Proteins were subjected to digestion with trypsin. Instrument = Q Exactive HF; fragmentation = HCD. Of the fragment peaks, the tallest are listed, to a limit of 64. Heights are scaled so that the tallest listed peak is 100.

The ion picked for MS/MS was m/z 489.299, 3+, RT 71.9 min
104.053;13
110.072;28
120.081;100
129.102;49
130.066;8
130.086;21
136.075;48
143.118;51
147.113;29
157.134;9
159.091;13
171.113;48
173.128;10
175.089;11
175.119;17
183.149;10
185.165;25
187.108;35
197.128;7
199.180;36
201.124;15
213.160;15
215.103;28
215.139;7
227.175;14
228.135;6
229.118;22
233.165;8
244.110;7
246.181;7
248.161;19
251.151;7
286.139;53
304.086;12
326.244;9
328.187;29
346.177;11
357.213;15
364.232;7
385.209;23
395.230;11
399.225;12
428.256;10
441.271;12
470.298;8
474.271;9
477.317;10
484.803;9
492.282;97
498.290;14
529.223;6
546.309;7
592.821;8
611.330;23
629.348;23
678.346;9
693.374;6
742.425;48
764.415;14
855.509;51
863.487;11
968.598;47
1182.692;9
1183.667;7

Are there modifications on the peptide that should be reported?
No, none.

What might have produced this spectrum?
LGLDVLIIHPFTK, 99%

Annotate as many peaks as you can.
y1 (147.113), y2 (248.161), y3 (395.230), y4 (492.282), y5 (629.348), y6 (742.425), y7 (855.509), y7++ (428.256), y8 (968.598), y8++ (484.803), y10 (1182.692), b2 (171.113), b4 (399.225), b5 (498.290), y1-H2O (129.102), y1-NH3 (130.086), y4-H2O (474.271), y5-H2O (611.330), a2 (143.118), a5 (470.298), internal VL-CO (185.165), internal DV-CO (187.108), internal LI-CO (199.180), internal LD-CO (201.124), internal VL (213.160), internal DV (215.103), internal LI (227.175), internal LD (229.118), internal IH (251.151), internal GLD (286.139), internal VLI (326.244), internal LDV (328.187), internal PFT (346.177), internal IIH (364.232), internal GLDV (385.209), internal LDVL (441.271), internal LIIH (477.317), imm. H (110.072), imm. F (120.081)